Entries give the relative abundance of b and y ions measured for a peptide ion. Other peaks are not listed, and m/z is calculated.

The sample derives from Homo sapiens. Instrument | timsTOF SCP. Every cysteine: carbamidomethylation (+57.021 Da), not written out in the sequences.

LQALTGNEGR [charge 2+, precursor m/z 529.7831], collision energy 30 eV
(532.247 999) = y5+
(817.416 845) = y8+
(633.295 711) = y6+
(313.187 469) = b3+
(746.379 359) = y7+
(361.183 329) = y3+
(475.226 319) = y4+
(945.475 268) = y9+
(242.150 181) = b2+

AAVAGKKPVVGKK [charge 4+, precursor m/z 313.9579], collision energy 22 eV
(627.419 999) = y6+
(470.819 666) = y9++
(506.337 656) = y10++
(431.298 532) = y4+
(332.229 442) = y3+
(530.366 288) = y5+
(755.514 263) = y7+
(591.390 179) = y12++

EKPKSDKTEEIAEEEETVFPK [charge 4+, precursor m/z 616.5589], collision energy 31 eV
(591.350 999) = y5+
(391.234 791) = y3+
(720.393 760) = y6+
(807.896 599) = b14++
(490.302 467) = y4+
(743.375 440) = b13++
(678.854 413) = b12++
(586.793 381) = b10++
(872.418 353) = b15++
(978.478 327) = y8+
(244.166 294) = y2+
(589.782 289) = y10++
(936.939 260) = b16++
(643.335 252) = b11++
(849.435 228) = y7+
(685.352 212) = b6+
(343.179 195) = b6++
(987.463 191) = b17++
(457.751 190) = b8++
(296.179 180) = y5++
(483.293 173) = b4+
(1043.537 166) = b9+
(914.494 158) = b8+
(258.145 156) = b2+
(425.221 156) = y7++
(1285.663 141) = b11+
(570.325 134) = b5+
(947.452 134) = y16++
(813.446 114) = b7+
(775.367 111) = y13++
(1172.579 104) = b10+
(355.198 101) = b3+
(1107.521 97) = y9+
(360.700 91) = y6++
(522.272 87) = b9++
(1036.997 74) = b18++
(1178.558 60) = y10+
(1356.701 35) = b12+

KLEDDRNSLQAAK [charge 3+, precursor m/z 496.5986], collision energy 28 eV
(501.770 999) = y9++
(680.347 971) = y12++
(623.805 914) = y11++
(486.256 735) = b4+
(536.275 537) = b9++
(635.823 533) = b11++
(600.304 500) = b10++
(444.257 481) = y8++
(671.341 481) = b12++
(559.283 467) = y10++
(1071.543 424) = b9+
(479.733 420) = b8++
(530.330 410) = y5+
(289.187 391) = y3+
(757.384 382) = b6+
(218.150 358) = y2+
(871.427 353) = b7+
(601.283 316) = b5+
(617.362 306) = y6+
(417.246 259) = y4+
(731.405 212) = y7+

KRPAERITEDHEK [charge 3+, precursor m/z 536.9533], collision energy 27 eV
(598.823 999) = b10++
(667.352 984) = b11++
(413.214 954) = y3+
(662.828 954) = y11++
(871.416 879) = y7+
(731.873 676) = b12++
(582.336 556) = b5+
(1156.559 68) = y9+
(1227.596 68) = y10+

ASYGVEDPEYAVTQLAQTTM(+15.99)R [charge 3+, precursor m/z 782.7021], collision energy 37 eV
(836.429 999) = y7+
(423.202 925) = y3+
(964.488 852) = y8+
(524.250 757) = y4+
(1065.536 673) = y9+
(723.345 620) = y6+
(1182.495 473) = b11+
(1281.563 463) = b12+
(652.308 431) = y5+
(322.154 421) = y2+
(607.272 116) = b6+

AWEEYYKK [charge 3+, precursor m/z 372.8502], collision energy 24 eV
(275.208 999) = y2+
(601.334 651) = y4+
(438.271 644) = y3+
(730.377 637) = y5+
(430.213 511) = y6++
(258.124 496) = b2+
(859.420 259) = y6+

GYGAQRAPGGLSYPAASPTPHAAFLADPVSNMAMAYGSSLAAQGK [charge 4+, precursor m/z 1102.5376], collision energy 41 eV
(514.767 999) = b11++
(587.351 853) = y6+
(750.353 707) = y15++
(332.193 700) = y3+
(403.230 642) = y4+
(558.283 635) = b12++
(818.437 591) = y9+
(674.383 532) = y7+
(1313.146 518) = b27++
(1052.537 496) = y11+
(761.415 489) = y8+
(1054.519 430) = b22++
(474.267 408) = y5+
(981.500 357) = y10+
(1028.527 328) = b11+
(1278.623 248) = b13+
(1183.578 87) = y12+

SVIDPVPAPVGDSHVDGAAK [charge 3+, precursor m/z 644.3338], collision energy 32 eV
(576.786 999) = y12++
(660.831 958) = y14++
(415.219 597) = b4+
(758.891 550) = y16++
(612.304 445) = y13++
(346.208 305) = y4+
(560.304 277) = y6+
(710.365 262) = y15++
(899.422 241) = y9+
(300.192 239) = b3+
(816.405 239) = y17++
(512.271 226) = b5+
(872.947 226) = y18++
(478.725 223) = y10++
(450.215 217) = y9++
(779.430 191) = b8+
(1152.564 165) = y12+
(461.235 155) = y5+
(528.259 148) = y11++
(708.393 140) = b7+
(1320.654 116) = y14+
(392.701 110) = y8++
(611.340 110) = b6+
(784.395 88) = y8+
(956.443 67) = y10+